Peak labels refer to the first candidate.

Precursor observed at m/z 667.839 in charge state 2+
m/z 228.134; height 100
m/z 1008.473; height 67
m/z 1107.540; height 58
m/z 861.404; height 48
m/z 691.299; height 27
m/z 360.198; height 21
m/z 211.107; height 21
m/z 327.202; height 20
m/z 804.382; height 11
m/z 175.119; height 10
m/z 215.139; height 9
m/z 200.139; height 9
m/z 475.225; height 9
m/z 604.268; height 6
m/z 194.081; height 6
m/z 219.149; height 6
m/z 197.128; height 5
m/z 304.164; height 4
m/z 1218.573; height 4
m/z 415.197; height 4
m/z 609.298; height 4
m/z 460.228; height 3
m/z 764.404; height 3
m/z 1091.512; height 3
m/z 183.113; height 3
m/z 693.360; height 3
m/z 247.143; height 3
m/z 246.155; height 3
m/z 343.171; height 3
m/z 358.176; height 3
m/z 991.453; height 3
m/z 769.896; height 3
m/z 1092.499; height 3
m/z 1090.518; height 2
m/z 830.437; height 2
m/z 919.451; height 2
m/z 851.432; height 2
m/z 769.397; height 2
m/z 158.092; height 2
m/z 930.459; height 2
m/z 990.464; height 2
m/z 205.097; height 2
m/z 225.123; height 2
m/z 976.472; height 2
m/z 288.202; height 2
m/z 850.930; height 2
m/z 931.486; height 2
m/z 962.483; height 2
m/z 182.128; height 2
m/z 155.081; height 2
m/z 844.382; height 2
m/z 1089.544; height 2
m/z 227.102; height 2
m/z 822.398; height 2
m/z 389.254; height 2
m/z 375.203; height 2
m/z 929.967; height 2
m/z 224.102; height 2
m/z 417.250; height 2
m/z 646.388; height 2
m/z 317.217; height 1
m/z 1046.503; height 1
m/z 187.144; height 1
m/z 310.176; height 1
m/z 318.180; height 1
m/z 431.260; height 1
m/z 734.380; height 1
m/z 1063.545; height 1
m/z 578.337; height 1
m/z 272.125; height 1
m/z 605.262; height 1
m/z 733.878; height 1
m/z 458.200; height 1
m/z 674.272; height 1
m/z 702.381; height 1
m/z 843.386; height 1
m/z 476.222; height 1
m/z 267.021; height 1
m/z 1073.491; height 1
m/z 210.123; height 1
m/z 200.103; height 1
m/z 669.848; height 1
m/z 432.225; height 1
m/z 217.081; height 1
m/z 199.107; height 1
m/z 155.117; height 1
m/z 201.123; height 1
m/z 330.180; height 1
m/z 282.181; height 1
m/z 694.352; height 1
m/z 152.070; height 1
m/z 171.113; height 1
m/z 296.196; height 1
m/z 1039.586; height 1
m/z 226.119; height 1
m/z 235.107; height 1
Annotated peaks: 175.119 -> y1, 246.155 -> y2, 360.198 -> y3, 475.225 -> y4, 604.268 -> y5, 691.299 -> y6, 804.382 -> y7, 861.404 -> y8, 1008.473 -> y9, 1107.540 -> y10, 228.134 -> b2, 327.202 -> b3, 158.092 -> y1-NH3, 343.171 -> y3-NH3, 458.200 -> y4-NH3, 674.272 -> y6-NH3, 843.386 -> y8-H2O, 844.382 -> y8-NH3, 990.464 -> y9-H2O, 991.453 -> y9-NH3, 1090.518 -> y10-NH3, 1218.573 -> y11-NH3, 609.298 -> y11-H2O^2+, 210.123 -> b2-H2O, 211.107 -> b2-NH3, 310.176 -> b3-NH3, 200.139 -> a2, 171.113 -> internal-GL, 183.113 -> internal-LS-H2O, 201.123 -> internal-LS, 205.097 -> internal-FG, 217.081 -> internal-SE, 219.149 -> internal-VF-CO, 247.143 -> internal-VF, 304.164 -> internal-VFG, 318.180 -> internal-FGL, 375.203 -> internal-QVF, 417.250 -> internal-VFGL, 432.225 -> internal-QVFG
Sequences that fit:
1) VQVFGLSEDNAR: 99%
Modified residues: none | Theoretical neutral mass: 1333.6626 Da | Share of listed intensity explained: 80% | Bond coverage: 10 of 11 | Neutral mass: 1333.663 Da | Residues the ladder does not order: V1-Q2

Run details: The study's record names Alteromonas macleodii and Ruegeria pomeroyi DSS-3. Conditions of this sample: strain: DSS-3; material: cells; medium: acetate. Digestion enzyme: trypsin. The spectra were recorded on Orbitrap Fusion.